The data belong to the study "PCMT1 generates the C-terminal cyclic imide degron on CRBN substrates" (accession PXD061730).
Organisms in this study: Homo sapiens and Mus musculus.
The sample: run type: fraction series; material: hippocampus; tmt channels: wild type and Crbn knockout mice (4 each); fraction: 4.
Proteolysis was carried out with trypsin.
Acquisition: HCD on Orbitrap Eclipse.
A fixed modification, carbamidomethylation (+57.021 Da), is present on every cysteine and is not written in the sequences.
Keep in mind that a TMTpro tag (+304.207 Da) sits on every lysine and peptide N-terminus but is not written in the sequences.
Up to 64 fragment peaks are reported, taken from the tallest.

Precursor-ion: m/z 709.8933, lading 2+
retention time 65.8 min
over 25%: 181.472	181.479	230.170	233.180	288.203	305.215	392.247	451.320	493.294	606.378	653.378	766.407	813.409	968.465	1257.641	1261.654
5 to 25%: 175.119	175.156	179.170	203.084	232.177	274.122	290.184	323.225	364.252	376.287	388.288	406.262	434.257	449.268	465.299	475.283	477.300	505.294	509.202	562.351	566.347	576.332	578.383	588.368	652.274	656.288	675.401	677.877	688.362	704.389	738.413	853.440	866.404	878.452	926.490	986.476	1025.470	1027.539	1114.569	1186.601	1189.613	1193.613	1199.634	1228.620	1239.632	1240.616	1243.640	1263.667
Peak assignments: 451.320 y(1), 566.347 y(2), 653.378 y(3), 813.409 y(4), 926.490 y(5), 1027.539 y(6), 392.247 b(1), 493.294 b(2), 606.378 b(3), 766.407 b(4), 853.440 b(5), 968.465 b(6), 475.283 b(2)-H2O, 588.368 b(3)-H2O, 364.252 a(1), 465.299 a(2), 578.383 a(3), 738.413 a(4), 305.215 intact tag
Candidate sequences:
- STICSDK - 0.99
Modified residues: only the fixed ones
Error: -0.8 ppm
Explained intensity: 42%
Backbone bonds with an ion: 6 of 6
Measured neutral mass: 1417.772 Da
Order not fixed by the main ion series: none